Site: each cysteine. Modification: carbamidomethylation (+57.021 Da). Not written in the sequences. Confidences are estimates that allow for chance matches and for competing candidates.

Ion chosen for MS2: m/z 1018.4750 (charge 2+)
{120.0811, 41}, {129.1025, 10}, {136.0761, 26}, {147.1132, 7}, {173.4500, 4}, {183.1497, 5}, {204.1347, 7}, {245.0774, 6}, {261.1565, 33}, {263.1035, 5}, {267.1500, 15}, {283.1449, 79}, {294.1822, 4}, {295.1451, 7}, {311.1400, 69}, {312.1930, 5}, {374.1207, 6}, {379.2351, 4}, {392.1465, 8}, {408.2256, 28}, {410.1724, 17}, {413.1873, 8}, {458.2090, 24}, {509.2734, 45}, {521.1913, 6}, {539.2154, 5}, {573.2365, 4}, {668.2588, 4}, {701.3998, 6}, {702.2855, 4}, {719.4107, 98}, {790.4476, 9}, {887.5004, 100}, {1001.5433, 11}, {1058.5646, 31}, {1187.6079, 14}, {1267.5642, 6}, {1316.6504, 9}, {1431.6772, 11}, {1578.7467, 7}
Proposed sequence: FYFFDEEGNPAPITFGGK - 99%
Modified residues: none
Molecular formula: C98H130N20O28
Error: -0.4 ppm
Explained intensity: 96%
Backbone bonds with an ion: 15 of 17
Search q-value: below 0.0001
Fragment annotation:
887.50	y_9
719.41	y_7
283.14	a_2
311.14	b_2
509.27	y_5
120.08	imm. F
261.16	y_3
1058.56	y_11
408.23	y_4
136.08	imm. Y
458.21	b_3
410.17	int(FFD)
267.15	int(FF-CO)
1187.61	y_12
1001.54	y_10
1431.68	y_14
129.10	y_1-H2O
790.45	y_8
1316.65	y_13
392.15	int(FDE)
204.13	y_2
147.11	y_1
1578.75	y_15
295.15	int(FF)
521.19	int(FDEE)
701.40	y_7-H2O
374.12	int(DEE)
245.08	int(DE)
539.22	int(FFDE)
312.19	int(PIT)
263.10	int(FD)
294.18	int(PIT-H2O)
573.24	int(YFFD)
379.24	int(PAPI)

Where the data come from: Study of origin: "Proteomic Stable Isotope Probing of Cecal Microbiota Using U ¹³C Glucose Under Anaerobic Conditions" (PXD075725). Conditions of this sample: organism: mouse cecal microbiota; treatment: 100% U-13C glucose labelling; medium: deoxygenated M9 medium with 0.3 g/L sodium thioglycolate; setting: anaerobic incubation. enzyme=trypsin. MS2 spectra: HCD, acquired on Orbitrap Fusion Lumos.